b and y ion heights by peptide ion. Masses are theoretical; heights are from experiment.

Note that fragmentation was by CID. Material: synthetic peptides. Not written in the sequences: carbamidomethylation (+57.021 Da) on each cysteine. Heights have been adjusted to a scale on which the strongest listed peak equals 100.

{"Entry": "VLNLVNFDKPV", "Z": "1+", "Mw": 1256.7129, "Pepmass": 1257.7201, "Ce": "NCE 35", "productMz": [915.4935, 800.4665, 1043.5884, 719.3723, 653.3981, 539.3552, 440.2867, 1140.6411, 1045.5676, 818.4407, 1158.6517, 605.3293, 931.5247, 458.2609], "height": [100.0, 94.8, 64.7, 50.0, 46.5, 45.6, 40.3, 33.9, 22.4, 17.7, 16.8, 13.7, 13.6, 4.8], "label": ["b8", "b7", "b9", "y6", "b6", "b5", "b4", "b10", "y9", "y7", "y10", "y5", "y8", "y4"]}

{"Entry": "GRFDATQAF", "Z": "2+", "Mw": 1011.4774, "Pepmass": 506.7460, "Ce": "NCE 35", "productMz": [424.2065, 847.4057, 776.3686, 237.1234, 166.0863, 648.3100, 547.2623, 388.6879, 476.2252, 365.1819, 466.2296, 478.2352, 799.3621, 537.2667, 214.1299, 361.1983, 324.6586, 652.2937, 274.1348], "height": [100.0, 48.5, 40.6, 21.4, 19.6, 10.4, 8.2, 6.6, 6.2, 5.3, 5.1, 1.2, 1.2, 1.1, 0.9, 0.7, 0.4, 0.4, 0.1], "label": ["b8^2", "b8", "b7", "y2", "y1", "b6", "b5", "b7^2", "b4", "y3", "y4", "y8^2", "y7", "y5", "b2", "b3", "b6^2", "y6", "b5^2"]}

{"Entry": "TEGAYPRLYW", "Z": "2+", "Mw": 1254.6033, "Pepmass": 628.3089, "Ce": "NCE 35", "productMz": [734.3984, 1025.5204, 897.4617, 1051.5208, 619.2722, 522.2195, 231.0975, 359.1561, 888.4574, 288.1190, 526.2640, 205.0972, 368.1605, 968.4988, 513.2638, 775.3734, 637.3456, 449.2345, 577.7851, 444.7323, 481.2445, 388.1903, 367.7029, 1154.5629, 484.7531], "height": [100.0, 57.8, 40.8, 27.8, 23.5, 23.2, 16.6, 12.2, 10.4, 9.6, 9.1, 8.2, 6.3, 4.8, 4.3, 2.6, 2.5, 2.1, 2.0, 1.4, 1.2, 1.1, 0.5, 0.3, 0.3], "label": ["y5", "y8", "y6", "b9", "b6", "b5", "b2", "b4", "b8", "b3", "b9^2", "y1", "y2", "y7", "y8^2", "b7", "y4", "y6^2", "y9^2", "b8^2", "y3", "b7^2", "y5^2", "y9", "y7^2"]}

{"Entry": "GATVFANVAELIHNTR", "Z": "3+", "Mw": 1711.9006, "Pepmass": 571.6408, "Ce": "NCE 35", "productMz": [692.8702, 742.4044, 619.3360, 792.9283, 583.8174, 329.1819, 527.2685, 441.7432, 547.2875, 477.2618, 476.2504, 230.1135, 526.7960, 377.2219, 390.2096, 640.3525, 264.1379, 882.4792, 753.4366, 831.4359, 276.1666, 953.5163, 719.3779, 320.6799, 175.1190, 769.9017, 828.4468, 960.4785, 1052.5847, 760.3988, 662.3564, 1186.6466, 1384.7332, 1073.5626], "height": [100.0, 13.9, 10.5, 6.7, 5.4, 2.4, 1.9, 1.9, 1.8, 1.7, 1.4, 1.1, 0.8, 0.7, 0.5, 0.4, 0.4, 0.4, 0.3, 0.3, 0.3, 0.2, 0.2, 0.1, 0.1, 0.1, 0.1, 0.1, 0.1, 0.1, 0.1, 0.1, 0.1, 0.1], "label": ["y12^2", "y13^2", "y11^2", "y14^2", "y10^2", "b4", "y4", "y7^2", "b6", "y8^2", "b5", "b3", "y9^2", "y6^2", "y3", "y5", "y4^2", "y7", "y6", "b9", "y2", "y8", "b14^2", "y5^2", "y1", "b15^2", "y15^2", "b10", "y9", "b8", "b13^2", "b12", "y12", "b11"]}